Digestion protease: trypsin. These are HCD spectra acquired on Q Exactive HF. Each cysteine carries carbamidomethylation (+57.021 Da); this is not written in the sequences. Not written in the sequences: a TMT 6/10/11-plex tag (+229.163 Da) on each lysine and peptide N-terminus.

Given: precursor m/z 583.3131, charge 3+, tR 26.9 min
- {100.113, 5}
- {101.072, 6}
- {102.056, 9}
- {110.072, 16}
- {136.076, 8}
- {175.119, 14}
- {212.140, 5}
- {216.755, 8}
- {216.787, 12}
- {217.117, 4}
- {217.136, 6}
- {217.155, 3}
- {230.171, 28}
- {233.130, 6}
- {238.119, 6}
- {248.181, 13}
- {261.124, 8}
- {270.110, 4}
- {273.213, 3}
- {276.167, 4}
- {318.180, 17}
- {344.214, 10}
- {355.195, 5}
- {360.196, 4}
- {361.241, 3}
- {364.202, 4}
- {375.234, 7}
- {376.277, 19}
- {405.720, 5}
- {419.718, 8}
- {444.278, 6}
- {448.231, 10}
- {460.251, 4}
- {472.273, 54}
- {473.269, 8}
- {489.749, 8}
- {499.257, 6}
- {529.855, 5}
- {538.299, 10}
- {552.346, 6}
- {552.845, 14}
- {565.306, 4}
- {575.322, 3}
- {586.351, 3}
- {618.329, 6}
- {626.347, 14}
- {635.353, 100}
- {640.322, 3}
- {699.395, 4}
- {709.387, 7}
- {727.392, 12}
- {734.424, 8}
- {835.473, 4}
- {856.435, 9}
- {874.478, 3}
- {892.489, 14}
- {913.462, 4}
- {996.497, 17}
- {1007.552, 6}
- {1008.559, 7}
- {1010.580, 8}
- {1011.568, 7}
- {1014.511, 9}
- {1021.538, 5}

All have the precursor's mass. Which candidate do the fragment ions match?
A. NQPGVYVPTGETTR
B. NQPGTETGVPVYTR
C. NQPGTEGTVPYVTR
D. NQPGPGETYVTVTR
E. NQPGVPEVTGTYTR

Option: C; peptide: NQPGTEGTVPYVTR. Compare the matched b and y ions: 5 for A, 14 for B, 17 for C, 6 for D and 5 for E.

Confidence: 99%
Annotation: {"y1+": 175.119, "y2+": 276.167, "y3+": 375.234, "y4+": 538.299, "y5+": 635.353, "y5++": 318.180, "y6+": 734.424, "y7+": 835.473, "y8+": 892.489, "y9+": 1021.538, "b1+": 344.214, "b2+": 472.273, "b4+": 626.347, "b5+": 727.392, "b6+": 856.435, "b7+": 913.462, "b8+": 1014.511, "y5-NH3+": 618.329, "y8-H2O+": 874.478, "b5-H2O+": 709.387, "b8-H2O+": 996.497, "a2+": 444.278, "PY-CO internal": 233.130, "PY internal": 261.124, "VPY internal": 360.196, "imm Q": 101.072, "imm E": 102.056, "imm Y": 136.076, "tag ion": 230.171}